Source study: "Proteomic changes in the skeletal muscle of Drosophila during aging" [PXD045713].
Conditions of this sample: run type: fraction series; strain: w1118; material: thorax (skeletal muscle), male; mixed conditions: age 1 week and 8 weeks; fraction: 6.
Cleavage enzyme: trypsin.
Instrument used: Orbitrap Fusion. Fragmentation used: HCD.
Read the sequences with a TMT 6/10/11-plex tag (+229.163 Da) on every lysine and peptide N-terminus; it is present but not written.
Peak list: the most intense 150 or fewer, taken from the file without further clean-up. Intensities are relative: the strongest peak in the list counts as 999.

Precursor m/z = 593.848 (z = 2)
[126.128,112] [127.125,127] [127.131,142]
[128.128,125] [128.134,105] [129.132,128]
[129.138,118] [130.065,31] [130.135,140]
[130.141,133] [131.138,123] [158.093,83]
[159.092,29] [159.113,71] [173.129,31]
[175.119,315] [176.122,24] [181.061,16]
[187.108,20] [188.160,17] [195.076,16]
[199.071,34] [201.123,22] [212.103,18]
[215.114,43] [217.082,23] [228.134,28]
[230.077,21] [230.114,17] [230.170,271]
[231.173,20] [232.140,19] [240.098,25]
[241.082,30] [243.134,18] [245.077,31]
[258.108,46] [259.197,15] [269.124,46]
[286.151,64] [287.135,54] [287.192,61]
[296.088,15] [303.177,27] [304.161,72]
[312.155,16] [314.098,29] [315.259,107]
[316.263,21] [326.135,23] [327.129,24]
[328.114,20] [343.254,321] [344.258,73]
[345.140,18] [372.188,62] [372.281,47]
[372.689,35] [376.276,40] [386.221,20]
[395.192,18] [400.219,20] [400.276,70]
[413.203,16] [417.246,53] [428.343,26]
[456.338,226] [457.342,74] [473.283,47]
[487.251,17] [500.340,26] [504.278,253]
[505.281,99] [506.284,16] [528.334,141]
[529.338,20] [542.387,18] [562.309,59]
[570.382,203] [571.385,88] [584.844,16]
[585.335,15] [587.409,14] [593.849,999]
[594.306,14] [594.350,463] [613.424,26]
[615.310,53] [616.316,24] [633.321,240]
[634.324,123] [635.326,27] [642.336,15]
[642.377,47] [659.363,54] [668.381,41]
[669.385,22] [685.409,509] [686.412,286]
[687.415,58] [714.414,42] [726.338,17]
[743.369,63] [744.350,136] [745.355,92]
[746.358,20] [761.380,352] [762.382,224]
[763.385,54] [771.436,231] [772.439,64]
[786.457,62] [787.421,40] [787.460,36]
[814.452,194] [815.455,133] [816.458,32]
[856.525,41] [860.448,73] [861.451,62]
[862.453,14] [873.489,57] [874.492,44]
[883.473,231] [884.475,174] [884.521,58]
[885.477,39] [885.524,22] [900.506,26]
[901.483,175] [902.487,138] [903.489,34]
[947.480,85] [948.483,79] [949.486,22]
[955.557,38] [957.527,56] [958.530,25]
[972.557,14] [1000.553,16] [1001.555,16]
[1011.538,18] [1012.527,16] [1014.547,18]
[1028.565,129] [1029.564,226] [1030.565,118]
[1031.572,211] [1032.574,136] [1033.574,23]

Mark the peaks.
175.119  y1
232.140  y2
303.177  y3
473.283  y5
659.363  y6
787.421  y7
900.506  y8
287.192  b1
400.276  b2
528.334  b3
714.414  b4
771.436  b5
884.521  b6
955.557  b7
158.093  y1-NH3
215.114  y2-NH3
286.151  y3-NH3
642.336  y6-NH3
883.473  y8-NH3
259.197  a1
372.281  a2
500.340  a3
856.525  a6
584.844  precursor-H2O++
585.335  precursor-NH3++
593.849  precursor++
159.092  Imm-W
230.170  whole tag
126.128  reporter ion
127.125  reporter ion
127.131  reporter ion
128.128  reporter ion
128.134  reporter ion
129.132  reporter ion
129.138  reporter ion
130.135  reporter ion
130.141  reporter ion
131.138  reporter ion
176.122  y1 isotope
231.173  whole tag isotope
529.338  b3 isotope
594.350  precursor++ isotope
772.439  b5 isotope
884.475  y8-NH3 isotope
885.477  y8-NH3 2nd isotope
885.524  b6 isotope

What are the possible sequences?
GLQWGIAGR
How sure: 99%
Also possible: -

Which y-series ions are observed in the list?
y1, y2, y3, y5, y6, y7 and y8.

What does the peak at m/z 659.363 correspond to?
It is y6 at m/z 659.363: the last 6 residues (WGIAGR), charge 1+.